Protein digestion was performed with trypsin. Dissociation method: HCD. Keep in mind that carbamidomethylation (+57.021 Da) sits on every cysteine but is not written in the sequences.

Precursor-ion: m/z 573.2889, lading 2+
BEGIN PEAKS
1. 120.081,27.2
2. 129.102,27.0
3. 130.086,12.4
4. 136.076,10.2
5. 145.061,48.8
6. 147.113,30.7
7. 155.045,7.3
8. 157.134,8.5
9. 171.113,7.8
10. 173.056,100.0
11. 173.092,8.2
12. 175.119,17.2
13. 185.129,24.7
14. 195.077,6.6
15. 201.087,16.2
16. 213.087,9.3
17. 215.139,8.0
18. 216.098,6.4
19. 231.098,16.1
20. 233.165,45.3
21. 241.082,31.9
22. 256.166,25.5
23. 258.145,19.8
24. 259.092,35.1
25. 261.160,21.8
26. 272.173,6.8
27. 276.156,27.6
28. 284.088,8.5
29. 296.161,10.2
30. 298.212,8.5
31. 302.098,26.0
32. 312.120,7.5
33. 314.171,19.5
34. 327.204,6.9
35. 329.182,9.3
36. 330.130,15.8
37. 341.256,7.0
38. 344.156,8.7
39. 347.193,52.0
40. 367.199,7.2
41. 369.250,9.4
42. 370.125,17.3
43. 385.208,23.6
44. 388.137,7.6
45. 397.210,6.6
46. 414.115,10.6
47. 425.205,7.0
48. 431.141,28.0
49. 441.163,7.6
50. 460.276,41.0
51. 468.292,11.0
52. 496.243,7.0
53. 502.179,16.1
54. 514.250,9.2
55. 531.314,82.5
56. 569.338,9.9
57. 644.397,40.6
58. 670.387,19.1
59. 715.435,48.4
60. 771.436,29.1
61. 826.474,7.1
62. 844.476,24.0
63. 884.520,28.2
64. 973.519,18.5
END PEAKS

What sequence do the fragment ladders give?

Precursor at m/z 573.2889 and 2+, hence neutral mass 1144.563 Da.

y series, read from the C-terminus, starting from water plus a proton (19.018):
y1 147.113: +128.095 = K
y2 276.156: +129.043 = E
y3 347.193: +71.037 = A
y4 460.276: +113.083 = L/I
y5 531.314: +71.038 = A
y6 644.397: +113.083 = L/I
y7 715.435: +71.038 = A
y8 844.476: +129.041 = E
y9 973.519: +129.043 = E
The gap from the last y ion to the whole peptide (MH+) is 172.05, which corresponds to a mass that would fit D + G

For the b series, read from the N-terminus and start from a proton (1.007):
b ion 173.056: +172.049 = a mass that would fit D + G
b ion 302.098: +129.042 = E
b ion 431.141: +129.043 = E
b ion 502.179: +71.038 = A

The steps fix {172.049}EEALALAEK, where a mass stands for residues that they leave open. Each L may be isoleucine.

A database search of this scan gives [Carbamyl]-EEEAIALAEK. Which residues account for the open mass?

The gap of 172.049 is [Carbamyl]-E, calculated 172.048.
The whole peptide comes to 1144.561 Da, against 1144.563 measured.

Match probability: 99%
Ions assigned: b1 173.06; y5 531.31; y3 347.19; a1 145.06; y7 715.44; y4 460.28; y6 644.40; EE internal 259.09; EE-H2O internal 241.08; y1 147.11; b3 431.14; y2 276.16; y1-H2O 129.10; b2 302.10; AIA internal 256.17; AI internal 185.13; y8 844.48; EAIA internal 385.21; y2-H2O 258.15; EAI internal 314.17; y9 973.52; EA internal 201.09; EE-CO internal 231.10; b4 502.18; EEA internal 330.13; y1-NH3 130.09; EAI-H2O internal 296.16; AIAL internal 369.25; y3-H2O 329.18; AI-CO internal 157.13; IAL internal 298.21; b2-H2O 284.09; EA-CO internal 173.09; EEA-H2O internal 312.12; y8-H2O 826.47